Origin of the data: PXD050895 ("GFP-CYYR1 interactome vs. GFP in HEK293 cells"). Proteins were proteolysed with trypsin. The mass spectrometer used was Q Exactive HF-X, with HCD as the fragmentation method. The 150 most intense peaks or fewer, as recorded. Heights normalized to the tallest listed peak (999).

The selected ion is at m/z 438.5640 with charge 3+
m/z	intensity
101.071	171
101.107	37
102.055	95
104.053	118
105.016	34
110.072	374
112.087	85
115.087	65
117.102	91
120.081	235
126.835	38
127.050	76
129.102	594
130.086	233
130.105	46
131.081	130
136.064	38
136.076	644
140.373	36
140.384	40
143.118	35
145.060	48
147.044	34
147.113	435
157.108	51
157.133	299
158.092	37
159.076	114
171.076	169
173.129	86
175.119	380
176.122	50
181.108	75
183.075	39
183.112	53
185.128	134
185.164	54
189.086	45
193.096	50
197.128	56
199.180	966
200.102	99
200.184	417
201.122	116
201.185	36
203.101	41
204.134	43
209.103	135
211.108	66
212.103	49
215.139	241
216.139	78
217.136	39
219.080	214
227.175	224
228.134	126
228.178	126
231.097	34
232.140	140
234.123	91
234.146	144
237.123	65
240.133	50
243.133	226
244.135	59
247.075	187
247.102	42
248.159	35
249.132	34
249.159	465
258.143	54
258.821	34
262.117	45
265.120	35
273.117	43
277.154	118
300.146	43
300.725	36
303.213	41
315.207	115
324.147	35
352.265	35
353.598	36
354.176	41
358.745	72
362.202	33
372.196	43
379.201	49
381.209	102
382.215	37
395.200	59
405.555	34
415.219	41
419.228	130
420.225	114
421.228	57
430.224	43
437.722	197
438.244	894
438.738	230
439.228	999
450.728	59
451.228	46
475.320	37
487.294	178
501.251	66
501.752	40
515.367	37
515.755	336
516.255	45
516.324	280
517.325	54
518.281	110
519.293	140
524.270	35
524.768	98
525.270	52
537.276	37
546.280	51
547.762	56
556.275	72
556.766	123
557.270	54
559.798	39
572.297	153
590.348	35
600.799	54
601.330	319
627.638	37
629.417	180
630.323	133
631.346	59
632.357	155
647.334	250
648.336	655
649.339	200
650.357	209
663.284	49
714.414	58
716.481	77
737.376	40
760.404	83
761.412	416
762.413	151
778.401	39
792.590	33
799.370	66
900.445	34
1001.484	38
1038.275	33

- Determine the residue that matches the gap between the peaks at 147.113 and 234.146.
  With a residue mass of 87.032, serine (S) matches the gap of 87.033.

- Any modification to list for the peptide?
  Yes, report oxidation on M6.

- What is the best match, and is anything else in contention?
  LAQTYM[Oxidation]DKLSK
Match confidence: 0.99

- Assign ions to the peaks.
  Imm-Y = 136.08, y1-H2O = 129.10, y1 = 147.11, a2 = 157.13, y1-NH3 = 130.09, Imm-Q = 101.07, y2 = 234.15, b2 = 185.13, y9-NH3++ = 556.77, Imm-M = 104.05, y9-H2O++ = 556.28, y8++ = 501.25, y7++ = 450.73, y10++ = 600.80, y9-NH3++ isotope = 557.27, y7++ isotope = 451.23, y1-H2O isotope = 130.11, y8++ isotope = 501.75, Imm-K = 101.11, y4 = 475.32, y5 = 590.35, y7 = 900.45

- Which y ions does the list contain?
  y1, y2, y4, y5, y7, y8 and y10.

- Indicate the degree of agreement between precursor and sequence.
  That is an error of +0.4 ppm, since the calculated m/z is 438.5638.